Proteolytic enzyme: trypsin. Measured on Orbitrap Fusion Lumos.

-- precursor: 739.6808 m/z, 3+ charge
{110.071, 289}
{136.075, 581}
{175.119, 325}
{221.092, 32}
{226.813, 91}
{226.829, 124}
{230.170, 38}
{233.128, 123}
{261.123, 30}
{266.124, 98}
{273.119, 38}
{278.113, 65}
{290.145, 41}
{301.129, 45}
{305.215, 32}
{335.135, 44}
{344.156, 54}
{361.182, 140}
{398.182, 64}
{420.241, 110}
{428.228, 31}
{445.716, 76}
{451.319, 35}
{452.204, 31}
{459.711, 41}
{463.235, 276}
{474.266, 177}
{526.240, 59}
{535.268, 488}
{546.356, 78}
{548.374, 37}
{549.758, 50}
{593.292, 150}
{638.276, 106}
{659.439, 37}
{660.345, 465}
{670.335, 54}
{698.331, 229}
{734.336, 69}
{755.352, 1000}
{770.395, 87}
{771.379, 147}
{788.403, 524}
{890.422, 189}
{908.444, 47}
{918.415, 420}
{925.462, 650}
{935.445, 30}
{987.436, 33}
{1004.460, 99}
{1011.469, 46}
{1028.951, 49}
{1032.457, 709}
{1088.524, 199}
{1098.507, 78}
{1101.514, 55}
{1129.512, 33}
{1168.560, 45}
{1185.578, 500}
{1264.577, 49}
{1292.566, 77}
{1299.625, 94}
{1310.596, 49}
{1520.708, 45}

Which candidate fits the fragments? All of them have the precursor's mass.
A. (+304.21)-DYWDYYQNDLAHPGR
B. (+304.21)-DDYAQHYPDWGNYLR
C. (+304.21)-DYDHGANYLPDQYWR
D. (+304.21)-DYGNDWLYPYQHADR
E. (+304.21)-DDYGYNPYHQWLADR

E, i.e. (+304.21)-DDYGYNPYHQWLADR.

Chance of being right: 99%
Peak identities: 110.071 -> imm. H, 136.075 -> imm. Y, 175.119 -> y1, 221.092 -> internal YG, 233.128 -> internal PY-CO, 261.123 -> internal PY, 266.124 -> internal HQ, 273.119 -> y2-NH3, 278.113 -> internal YN, 290.145 -> y2, 301.129 -> internal YH, 305.215 -> whole tag, 335.135 -> internal GYN, 344.156 -> y3-NH3, 361.182 -> y3, 398.182 -> internal PYH, 420.241 -> b1, 428.228 -> internal QWL, 452.204 -> internal HQW, 463.235 -> y7++, 474.266 -> y4, 526.240 -> internal PYHQ, 535.268 -> b2, 593.292 -> y9++, 660.345 -> y5, 670.335 -> a3, 698.331 -> b3, 755.352 -> b4, 770.395 -> y6-H2O, 771.379 -> y6-NH3, 788.403 -> y6, 890.422 -> a5, 908.444 -> y7-NH3, 918.415 -> b5, 925.462 -> y7, 1004.460 -> a6, 1032.457 -> b6, 1088.524 -> y8, 1101.514 -> a7, 1129.512 -> b7, 1168.560 -> y9-NH3, 1185.578 -> y9, 1264.577 -> a8, 1292.566 -> b8, 1299.625 -> y10